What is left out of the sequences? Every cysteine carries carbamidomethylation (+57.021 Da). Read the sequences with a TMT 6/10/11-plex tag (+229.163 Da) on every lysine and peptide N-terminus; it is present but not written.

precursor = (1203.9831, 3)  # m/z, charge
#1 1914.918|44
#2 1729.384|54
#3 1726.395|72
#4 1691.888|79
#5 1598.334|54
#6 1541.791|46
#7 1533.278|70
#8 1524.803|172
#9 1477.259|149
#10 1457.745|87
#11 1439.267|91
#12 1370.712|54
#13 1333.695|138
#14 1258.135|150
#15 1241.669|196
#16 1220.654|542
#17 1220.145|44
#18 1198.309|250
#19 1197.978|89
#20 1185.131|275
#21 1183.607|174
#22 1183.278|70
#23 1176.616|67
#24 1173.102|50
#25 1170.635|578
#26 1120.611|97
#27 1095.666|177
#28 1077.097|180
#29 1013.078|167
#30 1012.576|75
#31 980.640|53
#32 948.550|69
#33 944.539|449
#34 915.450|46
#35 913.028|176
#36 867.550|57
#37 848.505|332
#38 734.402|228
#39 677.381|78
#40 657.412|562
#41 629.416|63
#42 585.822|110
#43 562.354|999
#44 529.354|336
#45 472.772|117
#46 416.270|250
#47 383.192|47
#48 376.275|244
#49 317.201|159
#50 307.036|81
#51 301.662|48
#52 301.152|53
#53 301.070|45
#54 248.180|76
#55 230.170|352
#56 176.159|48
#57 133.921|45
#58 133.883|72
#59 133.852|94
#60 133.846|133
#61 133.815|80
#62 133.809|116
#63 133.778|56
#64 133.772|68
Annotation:
m/z 562.354: y2+
m/z 1170.635: y8+
m/z 657.412: b4+
m/z 1220.654: b18++
m/z 944.539: y6+
m/z 230.170: intact tag
m/z 529.354: b3+
m/z 848.505: b11++
m/z 1185.131: b17++
m/z 416.270: b2+
m/z 1198.309: precursor-NH3+++
m/z 376.275: y1+
m/z 734.402: y4+
m/z 1241.669: y9+
m/z 1077.097: b15++
m/z 1095.666: b8+
m/z 913.028: b12++
m/z 1524.803: b24++
m/z 1013.078: b14++ 13C
m/z 317.201: b1+
m/z 1258.135: y18++
m/z 1477.259: y22++
m/z 1333.695: b20++
m/z 472.772: y6++
m/z 585.822: y8++
m/z 1120.611: b16++
m/z 1197.978: precursor-H2O+++
m/z 1457.745: y11+
m/z 677.381: y3+
m/z 1012.576: b14++
m/z 948.550: b13++
m/z 1176.616: b17-NH3++
m/z 629.416: a4+
m/z 867.550: b6+
m/z 1370.712: y10+
m/z 980.640: b7+
m/z 383.192: int PIGD
m/z 1914.918: y15+
Sequence: SVIQPLLDKQDEAQESEAPEPIGDWK - 99%
PTMs: only the fixed ones
Formula: C152[13C]12H260N35[15N]3O52
Calculated mass: 3608.9182 Da
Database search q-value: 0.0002
From protein: Uncharacterized protein (DQK91_04130, A0A6P1ZL79)
Order not shown by the fragments: P5-L6, K9-D11, P19-E20, P21-I22

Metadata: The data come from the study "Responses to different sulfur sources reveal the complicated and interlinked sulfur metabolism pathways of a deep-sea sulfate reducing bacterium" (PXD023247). Source species: Oceanidesulfovibrio marinus. Sample details: run type: fraction series; strain: CS1; material: cells. Digest: trypsin. Spectra were acquired by HCD fragmentation; the instrument was Q Exactive Plus.